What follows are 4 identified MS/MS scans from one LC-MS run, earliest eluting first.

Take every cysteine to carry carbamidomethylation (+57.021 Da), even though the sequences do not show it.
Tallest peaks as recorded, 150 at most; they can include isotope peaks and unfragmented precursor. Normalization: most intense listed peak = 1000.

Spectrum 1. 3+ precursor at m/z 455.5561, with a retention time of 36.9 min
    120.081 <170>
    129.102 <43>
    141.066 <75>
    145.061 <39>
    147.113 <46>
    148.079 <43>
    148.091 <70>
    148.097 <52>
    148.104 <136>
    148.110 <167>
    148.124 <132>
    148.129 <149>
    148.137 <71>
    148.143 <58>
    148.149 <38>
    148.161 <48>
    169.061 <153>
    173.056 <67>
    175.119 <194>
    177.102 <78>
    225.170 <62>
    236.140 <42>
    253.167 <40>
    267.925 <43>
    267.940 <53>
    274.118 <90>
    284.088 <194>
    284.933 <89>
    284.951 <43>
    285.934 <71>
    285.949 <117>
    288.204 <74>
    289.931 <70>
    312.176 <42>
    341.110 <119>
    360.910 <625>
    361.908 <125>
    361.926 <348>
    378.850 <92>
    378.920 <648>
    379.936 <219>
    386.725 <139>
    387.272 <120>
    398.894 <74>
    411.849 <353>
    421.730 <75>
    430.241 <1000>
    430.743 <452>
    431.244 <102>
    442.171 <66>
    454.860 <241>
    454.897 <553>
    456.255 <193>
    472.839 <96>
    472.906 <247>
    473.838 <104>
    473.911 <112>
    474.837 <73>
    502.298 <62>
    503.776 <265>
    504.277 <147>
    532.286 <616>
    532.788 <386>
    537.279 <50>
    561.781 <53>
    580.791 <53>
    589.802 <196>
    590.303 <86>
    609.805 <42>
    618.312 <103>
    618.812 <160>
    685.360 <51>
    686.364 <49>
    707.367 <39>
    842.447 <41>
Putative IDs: {"EGDGFSNRDVLR": "99%"}
Mods: none
Mass error: -1.1 ppm
Source protein: CUB and sushi domain-containing protein 3 (CSMD3, Q7Z407)
Location: 676-687
Measured neutral mass: 1363.646 Da
Residues the ladder does not order: N7-R8
Matched peaks:
mz,ion
430.24,y7^2
532.29,y9^2
430.74,y7^2 13C
532.79,y9^2 13C
503.78,y8^2
589.80,y10^2
175.12,y1
284.09,b3-18
120.08,imm. F
169.06,b2-18
504.28,y8^2 13C
386.73,y6^2
387.27,y3
341.11,b4-18
618.31,y11^2
431.24,y7^2 13C2
590.30,y10^2 13C
421.73,y7-17^2
288.20,y2
173.06,int GD
502.30,y4
580.79,y10-18^2
842.45,y7-17
145.06,int GD-28

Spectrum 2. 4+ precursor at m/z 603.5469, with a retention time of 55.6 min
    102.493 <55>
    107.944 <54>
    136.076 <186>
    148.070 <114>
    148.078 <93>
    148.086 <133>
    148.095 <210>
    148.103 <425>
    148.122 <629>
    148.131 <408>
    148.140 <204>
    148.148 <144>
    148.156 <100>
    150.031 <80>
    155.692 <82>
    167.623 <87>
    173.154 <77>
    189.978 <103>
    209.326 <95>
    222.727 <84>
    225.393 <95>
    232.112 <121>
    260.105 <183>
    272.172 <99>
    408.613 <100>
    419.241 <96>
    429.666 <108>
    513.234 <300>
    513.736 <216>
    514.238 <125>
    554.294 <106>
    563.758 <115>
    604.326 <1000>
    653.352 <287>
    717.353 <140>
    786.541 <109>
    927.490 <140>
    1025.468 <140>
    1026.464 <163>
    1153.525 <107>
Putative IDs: {"KSPSPGYPLVCVTPCDPHFPR": "90%"}
Mods: only the fixed ones
Mass error: +0.9 ppm
Source protein: Extracellular matrix organizing protein FRAS1 (FRAS1, Q86XX4)
Location: 3184-3204
Measured neutral mass: 2410.158 Da
Residues the ladder does not order: K1-G6, P8-L9, V10-V12, P14-D16, P17-H18, P20-R21
Matched peaks:
mz,ion
513.23,y8^2
653.35,y5
513.74,y8^2 13C
148.10,b3-18^2
136.08,imm. Y
1026.46,y8 13C
927.49,b9
1025.47,y8
717.35,b7
514.24,y8^2 13C2
563.76,y9^2
554.29,b6
272.17,y2
419.24,y3

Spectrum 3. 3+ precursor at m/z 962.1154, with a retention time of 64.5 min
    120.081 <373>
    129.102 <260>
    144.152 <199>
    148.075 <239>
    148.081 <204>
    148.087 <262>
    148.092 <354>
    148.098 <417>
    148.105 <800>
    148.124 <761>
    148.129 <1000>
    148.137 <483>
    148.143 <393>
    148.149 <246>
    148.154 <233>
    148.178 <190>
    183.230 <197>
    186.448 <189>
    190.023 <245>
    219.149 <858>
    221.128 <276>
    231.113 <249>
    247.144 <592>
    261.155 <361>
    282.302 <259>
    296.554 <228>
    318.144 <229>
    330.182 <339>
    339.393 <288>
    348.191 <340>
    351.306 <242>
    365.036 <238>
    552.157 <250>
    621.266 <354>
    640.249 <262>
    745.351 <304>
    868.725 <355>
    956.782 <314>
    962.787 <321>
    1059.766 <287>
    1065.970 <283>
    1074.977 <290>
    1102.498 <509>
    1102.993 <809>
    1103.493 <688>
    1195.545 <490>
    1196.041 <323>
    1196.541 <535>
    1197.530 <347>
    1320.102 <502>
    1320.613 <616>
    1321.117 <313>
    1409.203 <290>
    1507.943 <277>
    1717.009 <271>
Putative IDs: {"VFTFSVGQHNYDRGPIQWMACENK": "90%"}
Mods: only the fixed ones
Mass error: +0.8 ppm
Source protein: Voltage-dependent calcium channel subunit alpha-2/delta-1 (CACNA2D1, P54289)
Location: 384-407
Measured neutral mass: 2883.324 Da
Residues the ladder does not order: V1-F2, S5-V6, G7-D12, R13-M19, A20-E22, N23-K24
Matched peaks:
mz,ion
219.15,a2
1102.99,y18^2 13C
1103.49,y18^2 13C2
247.14,b2
1196.54,y20^2 13C2
1102.50,y18^2
1195.55,y20^2
120.08,imm. F
261.16,y2
621.27,y5
348.19,b3
330.18,b3-18
1196.04,y20^2 13C
745.35,y12^2
129.10,y1-18

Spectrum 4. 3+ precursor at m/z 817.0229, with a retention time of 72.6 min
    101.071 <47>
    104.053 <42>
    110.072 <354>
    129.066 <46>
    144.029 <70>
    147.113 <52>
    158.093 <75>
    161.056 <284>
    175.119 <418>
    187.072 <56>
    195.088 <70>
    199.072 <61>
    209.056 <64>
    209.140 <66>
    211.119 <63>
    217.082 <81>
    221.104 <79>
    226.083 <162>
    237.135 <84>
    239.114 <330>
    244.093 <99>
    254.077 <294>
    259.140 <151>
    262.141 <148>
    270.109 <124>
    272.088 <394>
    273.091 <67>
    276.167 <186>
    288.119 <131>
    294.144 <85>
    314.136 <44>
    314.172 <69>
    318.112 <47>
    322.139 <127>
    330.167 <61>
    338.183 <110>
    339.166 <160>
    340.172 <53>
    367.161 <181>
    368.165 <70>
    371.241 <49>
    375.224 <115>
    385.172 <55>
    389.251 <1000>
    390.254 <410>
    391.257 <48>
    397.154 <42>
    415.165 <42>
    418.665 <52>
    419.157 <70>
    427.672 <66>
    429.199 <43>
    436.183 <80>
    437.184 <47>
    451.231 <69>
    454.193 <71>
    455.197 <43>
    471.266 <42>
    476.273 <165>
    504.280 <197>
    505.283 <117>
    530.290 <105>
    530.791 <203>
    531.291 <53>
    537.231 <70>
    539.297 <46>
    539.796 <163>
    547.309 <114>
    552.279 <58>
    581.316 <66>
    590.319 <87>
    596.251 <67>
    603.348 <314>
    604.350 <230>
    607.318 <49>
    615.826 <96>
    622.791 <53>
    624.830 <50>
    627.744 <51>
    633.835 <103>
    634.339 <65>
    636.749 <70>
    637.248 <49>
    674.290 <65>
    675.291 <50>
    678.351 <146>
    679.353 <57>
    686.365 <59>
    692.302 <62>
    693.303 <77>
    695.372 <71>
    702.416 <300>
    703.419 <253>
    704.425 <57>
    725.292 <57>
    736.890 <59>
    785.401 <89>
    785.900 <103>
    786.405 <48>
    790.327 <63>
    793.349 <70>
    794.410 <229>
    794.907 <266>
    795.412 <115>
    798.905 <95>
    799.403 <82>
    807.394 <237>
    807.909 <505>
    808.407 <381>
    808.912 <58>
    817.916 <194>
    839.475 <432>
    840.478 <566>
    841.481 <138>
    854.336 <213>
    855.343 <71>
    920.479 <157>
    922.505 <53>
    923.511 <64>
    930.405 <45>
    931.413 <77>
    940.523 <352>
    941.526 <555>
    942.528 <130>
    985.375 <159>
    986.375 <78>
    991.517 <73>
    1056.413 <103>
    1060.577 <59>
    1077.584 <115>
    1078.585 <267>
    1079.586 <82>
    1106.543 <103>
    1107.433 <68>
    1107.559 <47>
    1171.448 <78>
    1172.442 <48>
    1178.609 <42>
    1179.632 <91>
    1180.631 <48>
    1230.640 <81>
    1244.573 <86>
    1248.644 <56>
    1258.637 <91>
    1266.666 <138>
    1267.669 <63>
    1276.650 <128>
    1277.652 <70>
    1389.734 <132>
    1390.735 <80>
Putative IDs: {"ERYM(ox)EEMADTADAIEMATLDK": "99%"}
Mods: oxidation on M4
Mass error: -1.1 ppm
Source protein: Dynactin subunit 1 (DCTN1, Q14203)
Location: 291-311
Measured neutral mass: 2448.047 Da
Residues the ladder does not order: E1-M4
Matched peaks:
mz,ion
807.39,y7
854.34,b6
476.27,y4
985.38,b7
920.48,y8
262.14,y2
678.35,y6
375.22,y3
547.31,y5
1056.41,b8
1106.54,y10
1171.45,b9
986.38,b7 13C
991.52,y9
855.34,b6 13C
636.75,b10^2
419.16,b6-17^2
596.25,b4
427.67,b6^2
679.35,y6 13C
725.29,b5
418.67,b6-18^2
147.11,y1
627.74,b10-18^2
637.25,b10^2 13C
1172.44,b9 13C
104.05,imm. M

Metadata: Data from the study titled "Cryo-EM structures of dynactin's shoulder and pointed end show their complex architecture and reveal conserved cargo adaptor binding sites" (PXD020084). Sample origin: Homo sapiens. Sample details: run type: fraction series; material: purified dynactin complex from brain; treatment: BS3 crosslinking; dose: 1.5 mM BS3; time: 2 hours crosslinking at 4 °C; extract: strong cation exchange crosslink enrichment; fraction: SCX fractions 18-19. Proteolysis: trypsin. MS/MS acquired on Orbitrap Fusion Lumos.